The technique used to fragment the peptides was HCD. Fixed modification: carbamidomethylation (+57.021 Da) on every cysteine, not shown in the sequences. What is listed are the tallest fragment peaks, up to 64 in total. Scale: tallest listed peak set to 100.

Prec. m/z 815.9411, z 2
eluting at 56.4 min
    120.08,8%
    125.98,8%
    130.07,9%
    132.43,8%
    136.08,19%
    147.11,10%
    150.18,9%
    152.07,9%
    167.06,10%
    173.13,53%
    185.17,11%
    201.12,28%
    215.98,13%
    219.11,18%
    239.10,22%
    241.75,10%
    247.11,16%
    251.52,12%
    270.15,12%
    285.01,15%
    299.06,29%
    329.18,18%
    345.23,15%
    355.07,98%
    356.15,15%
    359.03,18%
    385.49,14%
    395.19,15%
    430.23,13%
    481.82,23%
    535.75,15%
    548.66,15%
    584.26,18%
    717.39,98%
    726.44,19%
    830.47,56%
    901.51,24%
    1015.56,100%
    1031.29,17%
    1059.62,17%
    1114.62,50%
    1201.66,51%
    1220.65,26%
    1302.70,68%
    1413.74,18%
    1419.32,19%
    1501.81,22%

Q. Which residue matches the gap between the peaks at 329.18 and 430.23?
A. Observed 101.05, residue mass 101.05, matched to threonine (T).

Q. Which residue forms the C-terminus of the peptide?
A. Arginine (R).

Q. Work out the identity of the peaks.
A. 173.13 (a2); 201.12 (b2); 329.18 (b3); 345.23 (y3); 430.23 (b4); 717.39 (y7); 830.47 (y8); 901.51 (y9); 1015.56 (y10); 1114.62 (y11); 1201.66 (y12); 1302.70 (y13); 1413.74 (y14-NH3)

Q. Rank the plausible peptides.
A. SIQTSVNALSADVLGR (high, 99%)

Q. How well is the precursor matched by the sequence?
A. Referenced to the computed m/z of 815.9416, the error is -0.6 ppm.

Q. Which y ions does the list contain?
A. y3, y7, y8, y9, y10, y11, y12 and y13.

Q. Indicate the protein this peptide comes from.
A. T-complex protein 1 subunit eta (CCT7, Q99832), residues 329 to 344.